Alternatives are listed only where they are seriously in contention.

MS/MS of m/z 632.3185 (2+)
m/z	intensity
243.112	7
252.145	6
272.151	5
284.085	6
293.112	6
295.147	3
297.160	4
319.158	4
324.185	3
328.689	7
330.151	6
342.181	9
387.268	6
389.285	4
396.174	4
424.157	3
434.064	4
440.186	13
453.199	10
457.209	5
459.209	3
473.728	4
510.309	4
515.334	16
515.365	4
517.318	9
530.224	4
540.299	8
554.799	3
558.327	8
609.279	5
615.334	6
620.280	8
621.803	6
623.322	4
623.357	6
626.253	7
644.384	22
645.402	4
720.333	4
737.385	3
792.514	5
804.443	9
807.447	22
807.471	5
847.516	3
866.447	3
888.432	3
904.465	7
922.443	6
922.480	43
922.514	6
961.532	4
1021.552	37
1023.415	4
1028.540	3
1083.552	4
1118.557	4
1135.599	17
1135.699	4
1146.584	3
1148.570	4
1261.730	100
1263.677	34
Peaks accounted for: 922.480 = y7 | 1021.552 = y8 | 644.384 = y5 | 807.447 = y6 | 1135.599 = y9 | 515.334 = y4 | 440.186 = b4-NH3 | 342.181 = b3 | 620.280 = b5 | 243.112 = b2 | 904.465 = y7-H2O | 387.268 = y3 | 457.209 = b4 | 1118.557 = y9-NH3 | 623.322 = p-H2O++
Sequence: [+57.0215]-ANVDYEQIVR (prob. 0.70)

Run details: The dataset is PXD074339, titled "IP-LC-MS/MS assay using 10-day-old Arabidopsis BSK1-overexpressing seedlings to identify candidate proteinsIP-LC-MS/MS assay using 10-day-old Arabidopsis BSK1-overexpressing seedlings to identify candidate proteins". Sample origin: Arabidopsis thaliana. Sample conditions: material: seedlings; time: 10 days; extract: anti-GFP immunoprecipitation. Proteolysis: trypsin. Instrument and fragmentation method: timsTOF Pro, CID.